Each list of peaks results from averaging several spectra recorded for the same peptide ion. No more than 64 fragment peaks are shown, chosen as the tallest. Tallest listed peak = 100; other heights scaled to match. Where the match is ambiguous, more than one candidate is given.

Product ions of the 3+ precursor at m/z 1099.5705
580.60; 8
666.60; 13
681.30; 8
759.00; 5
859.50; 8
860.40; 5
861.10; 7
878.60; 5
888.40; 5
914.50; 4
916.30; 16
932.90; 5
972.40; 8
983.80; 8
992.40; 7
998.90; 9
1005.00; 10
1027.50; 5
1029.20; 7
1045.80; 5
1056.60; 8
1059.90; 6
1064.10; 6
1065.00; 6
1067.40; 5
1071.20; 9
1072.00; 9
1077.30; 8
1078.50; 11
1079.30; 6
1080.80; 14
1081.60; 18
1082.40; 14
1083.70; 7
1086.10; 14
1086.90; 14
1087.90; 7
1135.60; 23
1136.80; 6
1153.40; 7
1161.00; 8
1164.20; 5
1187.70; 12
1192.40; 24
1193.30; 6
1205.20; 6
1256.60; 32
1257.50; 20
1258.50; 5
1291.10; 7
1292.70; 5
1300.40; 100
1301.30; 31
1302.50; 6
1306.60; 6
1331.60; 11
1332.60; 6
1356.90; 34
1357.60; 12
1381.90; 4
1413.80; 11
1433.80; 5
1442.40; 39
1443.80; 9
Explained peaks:
580.60: y11^2+
666.60: y13^2+
681.30: b7-17
859.50: y17^2+
888.40: y9
914.50: b9
916.30: y18^2+
972.40: y19^2+
1027.50: b10
1029.20: y20^2+
1086.10: y21^2+
1135.60: y22^2+
1192.40: y23^2+
1205.20: b23^2+
1256.60: y24^2+
1300.40: y25^2+
1331.60: y13
1332.60: y13 isotope
1356.90: y26^2+
1413.80: y27^2+
1442.40: y28^2+
What it could be: {"LGDQGNLSELVNLILTVADGDRDGQVSLGEAK": "99%"}
Calculated monoisotopic mass: 3295.6896 Da
Residues the ladder does not order: L1-Q4, T16-D19, G20-D21, R22-D23, G24-K32

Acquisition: Sample from Rattus norvegicus. Precursor fragmentation: CID. Fragment tolerance: 0.5 m/z.